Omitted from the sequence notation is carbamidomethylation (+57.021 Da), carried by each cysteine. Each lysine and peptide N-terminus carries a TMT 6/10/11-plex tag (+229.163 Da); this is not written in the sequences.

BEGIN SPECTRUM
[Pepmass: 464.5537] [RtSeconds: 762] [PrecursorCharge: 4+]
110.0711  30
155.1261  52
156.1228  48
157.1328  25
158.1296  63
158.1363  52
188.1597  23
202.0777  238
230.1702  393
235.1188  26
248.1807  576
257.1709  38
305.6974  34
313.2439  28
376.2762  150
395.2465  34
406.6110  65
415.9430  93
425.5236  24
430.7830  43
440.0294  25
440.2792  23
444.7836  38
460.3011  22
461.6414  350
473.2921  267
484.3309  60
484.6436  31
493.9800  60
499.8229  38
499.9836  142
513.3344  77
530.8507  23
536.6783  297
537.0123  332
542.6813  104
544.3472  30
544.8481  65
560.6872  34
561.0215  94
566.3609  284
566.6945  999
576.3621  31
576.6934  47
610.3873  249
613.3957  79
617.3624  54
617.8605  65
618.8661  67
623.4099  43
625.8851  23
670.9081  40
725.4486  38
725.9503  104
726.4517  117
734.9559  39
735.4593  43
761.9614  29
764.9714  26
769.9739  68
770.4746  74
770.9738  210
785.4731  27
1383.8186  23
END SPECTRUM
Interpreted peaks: y1 = 376.2762, y2 = 513.3344, y2 2+ = 257.1709, y3 = 610.3873, y3 2+ = 305.6974, y4 2+ = 484.3309, b3 2+ = 395.2465, b4 2+ = 444.7836, b5 2+ = 623.4099, b5 3+ = 415.9430, b7 3+ = 493.9800, y7-H2O 2+ = 625.8851, p-NH3 4+ = 460.3011, immonium H = 110.0711, whole tag = 230.1702
Sequence: KDSVKPHK (probable)
PTMs: only the fixed ones | Elemental formula: C73[13C]16H151N17[15N]4O20 | Mass error: -0.3 ppm | Bond coverage: 5 of 7 | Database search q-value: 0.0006 | Residues whose order the peaks leave open: K1-S3

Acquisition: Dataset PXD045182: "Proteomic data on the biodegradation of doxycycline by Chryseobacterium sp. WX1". The sample was taken from Chryseobacterium sp. P567. Sample details: strain: WX1; material: cells; time: 24 h; medium: doxycycline degradation medium. The enzyme used for digestion was trypsin. Tandem mass spectra were obtained on Orbitrap Exploris 480 by means of HCD fragmentation.